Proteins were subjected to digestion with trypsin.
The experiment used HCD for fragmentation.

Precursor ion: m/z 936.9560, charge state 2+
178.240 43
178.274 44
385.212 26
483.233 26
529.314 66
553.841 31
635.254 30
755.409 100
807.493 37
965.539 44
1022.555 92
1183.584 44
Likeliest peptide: GTSDTQNFGPLPEPLSGR (prob. 60%) / anything else (prob. 40%)
Precursor neutral mass: 1871.897 Da
Annotated peaks: [(529.31, "y5"), (755.41, "y7"), (965.54, "y9"), (1022.56, "y10")]